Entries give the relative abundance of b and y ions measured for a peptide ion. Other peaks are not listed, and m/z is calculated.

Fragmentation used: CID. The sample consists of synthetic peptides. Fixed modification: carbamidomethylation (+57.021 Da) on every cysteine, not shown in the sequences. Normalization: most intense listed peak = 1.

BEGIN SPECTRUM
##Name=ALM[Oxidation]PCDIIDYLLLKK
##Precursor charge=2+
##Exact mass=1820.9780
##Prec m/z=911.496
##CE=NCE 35
#m/z (Th)	relative abundance	assignment
275.208	0.017	y2
332.164	0.052	b3
388.292	0.030	y3
429.217	0.017	b4
501.376	0.070	y4
503.321	0.012	y8²⁺
559.863	0.009	y9²⁺
589.247	0.008	b5
614.460	0.049	y5
617.376	0.033	y10²⁺
697.392	0.050	y11²⁺
704.274	0.055	b6
745.918	0.732	y12²⁺
777.523	0.668	y6
817.358	0.110	b7
819.436	0.697	y13²⁺
838.444	0.019	b14²⁺
875.978	0.057	y14²⁺
892.550	0.121	y7
930.442	0.052	b8
1005.634	0.166	y8
1045.469	0.236	b9
1118.718	0.153	y9
1208.533	0.047	b10
1233.745	0.073	y10
1321.617	0.047	b11
1393.776	0.014	y11
1434.701	0.043	b12
1490.829	1.000	y12
1547.785	0.038	b13
1637.864	0.007	y13
1675.880	0.009	b14
END SPECTRUM

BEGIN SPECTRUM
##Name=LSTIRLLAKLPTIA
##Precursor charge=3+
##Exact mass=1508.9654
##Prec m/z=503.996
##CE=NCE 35
#m/z (Th)	relative abundance	assignment
201.123	0.057	b2
203.139	0.035	y2
286.182	0.010	b5²⁺
302.171	0.006	b3
304.187	0.005	y3
342.724	0.020	b6²⁺
357.231	0.018	y7²⁺
399.266	0.119	b7²⁺
401.239	0.025	y4
413.773	0.026	y8²⁺
415.255	0.019	b4
434.784	0.015	b8²⁺
470.315	0.017	y9²⁺
514.324	0.010	y5
548.366	0.031	y10²⁺
555.374	0.029	b10²⁺
571.356	0.016	b5
603.900	0.013	b11²⁺
604.908	0.067	y11²⁺
642.419	0.028	y6
654.424	0.734	b12²⁺
655.432	1.000	y12²⁺
684.440	0.029	b6
698.948	0.188	y13²⁺
710.966	0.633	b13²⁺
713.456	0.142	y7
797.524	0.035	b7
826.540	0.012	y8
868.561	0.074	b8
939.624	0.004	y9
996.656	0.001	b9
1109.740	0.001	b10
END SPECTRUM

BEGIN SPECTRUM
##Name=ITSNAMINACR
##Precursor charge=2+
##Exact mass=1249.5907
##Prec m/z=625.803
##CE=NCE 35
#m/z (Th)	relative abundance	assignment
175.119	0.004	y1
215.139	0.089	b2
302.171	0.006	b3
317.160	0.006	y5²⁺
335.150	0.182	y2
406.187	0.204	y3
416.214	0.050	b4
418.199	0.017	y7²⁺
475.221	0.021	y8²⁺
487.251	0.294	b5
518.737	0.325	y9²⁺
520.230	0.947	y4
569.261	0.251	y10²⁺
618.292	0.156	b6
633.314	0.776	y5
731.376	0.213	b7
764.354	1.000	y6
835.391	0.270	y7
845.419	0.091	b8
916.456	0.070	b9
949.434	0.166	y8
1036.466	0.575	y9
1076.486	0.042	b10
1137.514	0.049	y10
END SPECTRUM